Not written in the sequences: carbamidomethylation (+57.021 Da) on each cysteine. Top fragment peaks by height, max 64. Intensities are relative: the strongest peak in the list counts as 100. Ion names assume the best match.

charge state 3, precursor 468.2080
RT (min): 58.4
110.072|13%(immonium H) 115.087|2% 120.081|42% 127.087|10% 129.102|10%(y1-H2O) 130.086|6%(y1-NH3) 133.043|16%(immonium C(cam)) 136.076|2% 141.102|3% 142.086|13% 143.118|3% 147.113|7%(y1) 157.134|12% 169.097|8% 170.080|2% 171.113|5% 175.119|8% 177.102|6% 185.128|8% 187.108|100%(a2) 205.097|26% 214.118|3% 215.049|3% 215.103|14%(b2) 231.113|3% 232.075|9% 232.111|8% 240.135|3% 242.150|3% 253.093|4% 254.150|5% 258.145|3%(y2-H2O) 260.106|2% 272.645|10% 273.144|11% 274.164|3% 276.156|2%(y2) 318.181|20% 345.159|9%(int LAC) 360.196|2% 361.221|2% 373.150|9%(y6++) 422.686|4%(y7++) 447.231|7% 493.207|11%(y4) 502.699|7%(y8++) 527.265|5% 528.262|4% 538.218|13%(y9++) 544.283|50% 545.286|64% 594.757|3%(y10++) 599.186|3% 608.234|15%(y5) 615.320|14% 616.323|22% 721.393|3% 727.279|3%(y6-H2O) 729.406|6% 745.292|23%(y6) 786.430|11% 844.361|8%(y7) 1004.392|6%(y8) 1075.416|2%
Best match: DVLACVHDGCEK
Confidence in the match: confident, 99%
Modifications: only the fixed ones
Calculated mass: 1401.6017 Da
Bonds covered: 9 of 11
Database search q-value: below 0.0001
Precursor neutral mass: 1401.602 Da
Residues the ladder does not order: D1-V2, G9-C10
Looks chimeric with: FGLAPSANR (2+, m/z 466.75): y1 175.119, b2 205.097, b3 318.181, y3 360.196, y4 447.231, y5 544.283, y6 615.320

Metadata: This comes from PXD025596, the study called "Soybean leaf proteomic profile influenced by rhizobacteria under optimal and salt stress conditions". The analysed material came from Glycine max. The sample: material: leaf; setting: growth chamber, vermiculite; time: 28 days after planting. Digestion: trypsin. These spectra were measured on Q Exactive HF.